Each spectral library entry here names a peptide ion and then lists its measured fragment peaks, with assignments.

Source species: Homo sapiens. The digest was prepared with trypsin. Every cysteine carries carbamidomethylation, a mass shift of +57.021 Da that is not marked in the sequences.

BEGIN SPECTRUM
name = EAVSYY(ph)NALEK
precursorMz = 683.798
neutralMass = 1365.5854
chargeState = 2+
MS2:
233.090=68
241.146=43
300.149=64
300.157=49 "b3"
358.082=39 "internal Y(ph)N"
359.189=44
387.187=38 "b4"
389.232=53
433.185=22
490.723=73
491.211=61
521.140=30 "internal YY(ph)N"
525.727=48
533.672=13
534.222=98 "y8++"
534.237=49
534.727=250
546.225=48
550.250=54 "b5"
565.187=36
574.318=58 "y5"
574.330=64
574.345=23
575.256=40 "y9-NH3++"
575.321=60
583.562=21
583.758=157 "y9++"
584.271=40
592.178=62 "internal YY(ph)NA"
592.195=35
596.236=39
608.175=33 "internal SYY(ph)N"
608.192=22
608.304=31
619.282=24 "y10++"
619.297=52
619.305=46
634.184=39
635.368=49
657.288=56
662.223=28
665.586=21
665.790=51
674.262=60
675.285=122 "parent-NH3++"
675.298=46
679.219=59
680.239=34
681.297=12
685.654=12
705.265=28
705.281=28
748.282=26
748.290=40
792.449=38
800.315=29 "y6-NH3"
817.322=26
817.352=637 "y6"
818.129=27
818.166=18
818.367=20
818.590=15
822.280=52
846.343=27
863.323=13
894.430=26
902.450=25
907.323=37 "b7"
921.343=39
923.508=35
943.338=57
960.349=93 "b8-H2O"
980.390=14
980.404=146
980.420=79 "y7"
980.449=34
980.489=18
981.439=32
987.487=54
1020.404=31
1021.489=18
1049.434=23 "y8-H2O"
1050.422=40 "y8-NH3"
1052.177=15
1067.444=999 "y8"
1067.470=25
1067.483=42
1067.494=77
1067.521=23
1068.570=32
1068.580=30
1069.432=29
1070.808=19
1093.455=41
1148.486=58 "y9-H2O"
1166.518=75 "y9"
1166.585=16
1168.575=39
1237.566=28 "y10"
1530.526=13
END SPECTRUM
Match confidence: 0.99

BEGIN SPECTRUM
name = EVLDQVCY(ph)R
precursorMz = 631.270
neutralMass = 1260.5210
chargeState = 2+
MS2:
201.117=26
201.125=21 "a2"
226.160=23
227.082=19
229.118=25 "b2"
238.114=17
244.089=20
324.189=108 "b3-H2O"
328.180=25
328.186=18 "internal VLD"
340.144=17
342.201=63 "b3"
357.176=174 "internal LDQ"
358.224=21
364.698=18
371.133=21
372.138=25
394.146=40
394.160=19
395.142=16
403.153=89 "y5++"
403.167=19
411.218=35
418.147=140 "y2"
438.230=19
439.217=138 "b4-H2O"
443.151=36
443.645=20
452.154=18 "y6-NH3++"
453.694=17
456.243=168 "internal VLDQ"
457.225=47 "b4"
460.665=106 "y6++"
460.680=25
462.113=17
475.254=25
484.253=16
485.694=21
487.229=17
497.152=28
503.690=17
508.209=32 "y7-H2O++"
508.703=94 "y7-NH3++"
517.210=282 "y7++"
554.257=18
561.154=90 "y3-NH3"
567.245=17
567.259=17
567.266=27
567.277=141 "b5-H2O"
567.336=18
568.252=18 "b5-NH3"
569.290=22
572.241=22
573.678=18
578.179=957 "y3"
578.210=125
581.287=18
585.283=74 "b5"
599.304=17
605.262=21
613.779=17
622.264=30 "parent-H2O++"
622.279=17
622.766=30 "parent-NH3++"
623.240=17
638.352=23
639.335=23
666.339=38 "b6-H2O"
677.248=957 "y4"
677.284=43
679.273=18
684.350=33
684.361=50 "b6"
687.229=49
710.219=17
770.272=28
772.259=17
787.294=50
787.342=20
788.284=338 "y5-NH3"
790.277=27
805.308=490 "y5"
806.323=35
885.294=110
903.294=18
903.315=42 "y6-NH3"
913.287=33
920.334=999 "y6"
920.377=22
920.389=23
922.377=27
930.325=19
1016.390=29 "y7-NH3"
1016.402=35
1033.417=785 "y7"
1034.382=19
1035.404=21
1043.390=23
1143.474=26
END SPECTRUM
Match confidence: 0.99

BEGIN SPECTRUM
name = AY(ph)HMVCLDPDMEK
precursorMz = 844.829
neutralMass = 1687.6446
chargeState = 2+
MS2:
128.600=33
239.828=33
256.847=33
272.055=32
277.155=79
330.176=36
394.764=30
407.201=428 "y3"
430.260=219
452.137=155 "b3"
546.207=332
602.295=38
619.275=999 "y5"
621.277=149
682.234=371 "b5"
682.251=162
687.794=182 "y11++"
716.302=266 "y6-H2O"
749.968=138
751.469=36
767.638=142
788.809=135
796.874=188
797.390=184
835.835=225 "parent-H2O++"
836.266=171
846.875=112
847.013=70
847.611=79
848.186=109
865.369=100
905.504=62
917.397=144
954.445=33
984.311=48
996.800=32
1007.429=168 "y8"
1011.445=36
1020.603=44
1070.375=222
1070.385=188 "b8"
1070.404=158
1071.425=100
1094.657=264
1106.494=112 "y9"
1107.476=93
1129.042=36
1260.473=131
1474.721=43
1501.342=36
END SPECTRUM
Match confidence: 0.99